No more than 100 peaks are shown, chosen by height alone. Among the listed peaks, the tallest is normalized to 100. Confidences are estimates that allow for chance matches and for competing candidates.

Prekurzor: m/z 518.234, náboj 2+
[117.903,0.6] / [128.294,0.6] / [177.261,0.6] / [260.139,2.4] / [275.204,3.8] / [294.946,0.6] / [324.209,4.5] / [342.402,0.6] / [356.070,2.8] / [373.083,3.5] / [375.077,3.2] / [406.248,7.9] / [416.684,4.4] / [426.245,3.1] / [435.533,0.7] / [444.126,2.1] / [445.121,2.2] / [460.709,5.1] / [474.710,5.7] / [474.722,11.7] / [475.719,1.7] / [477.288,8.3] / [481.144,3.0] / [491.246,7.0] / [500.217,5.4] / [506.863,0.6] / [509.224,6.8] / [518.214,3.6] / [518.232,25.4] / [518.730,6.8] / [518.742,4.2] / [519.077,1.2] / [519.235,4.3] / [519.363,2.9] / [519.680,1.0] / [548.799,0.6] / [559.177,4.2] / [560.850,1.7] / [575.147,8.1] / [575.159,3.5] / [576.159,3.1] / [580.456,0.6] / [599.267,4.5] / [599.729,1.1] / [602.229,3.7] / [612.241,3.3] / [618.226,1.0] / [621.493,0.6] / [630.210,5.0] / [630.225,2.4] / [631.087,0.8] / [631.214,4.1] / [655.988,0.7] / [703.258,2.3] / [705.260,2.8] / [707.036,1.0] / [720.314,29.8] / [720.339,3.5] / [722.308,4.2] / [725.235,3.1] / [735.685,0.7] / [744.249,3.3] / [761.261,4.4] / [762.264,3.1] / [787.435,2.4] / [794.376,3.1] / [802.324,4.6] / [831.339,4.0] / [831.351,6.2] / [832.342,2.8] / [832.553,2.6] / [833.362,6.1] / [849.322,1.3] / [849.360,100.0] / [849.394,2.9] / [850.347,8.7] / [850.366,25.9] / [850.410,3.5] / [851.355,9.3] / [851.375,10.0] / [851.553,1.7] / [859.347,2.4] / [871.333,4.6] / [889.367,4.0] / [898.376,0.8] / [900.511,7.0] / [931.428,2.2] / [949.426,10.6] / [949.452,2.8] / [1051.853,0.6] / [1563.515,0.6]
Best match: SVEY(ph)AMKK
Confidence in the match: high
Elemental formula: C42H71N10O16PS
Theoretical neutral mass: 1034.4508 Da
Matched intensity: 58%
Protein match: DNA ligase 3 (LIG3, P49916)
Protein's organism: Homo sapiens
Neutral mass: 1034.453 Da
Labelled peaks: 275.204 = y2; 373.083 = int EY(ph); 406.248 = y3; 474.722 = y7^2; 477.288 = y4; 509.224 = p-H2O^2; 518.232 = p^2; 518.730 = p^2 13C; 519.235 = p^2 13C2; 559.177 = b4; 575.159 = int EY(ph)AM; 630.210 = b5; 631.214 = b5 13C; 720.314 = y5; 761.261 = b6; 762.264 = b6 13C; 831.351 = y6-H2O; 849.360 = y6; 850.366 = y6 13C; 851.375 = y6 13C2; 871.333 = b7-H2O; 889.367 = b7

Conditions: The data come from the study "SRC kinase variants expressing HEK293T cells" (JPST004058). Organism of origin: Homo sapiens. Sample details: strain: HEK293T; material: cell lysate; extract: TiO2 phosphopeptide enrichment. Digestion: trypsin.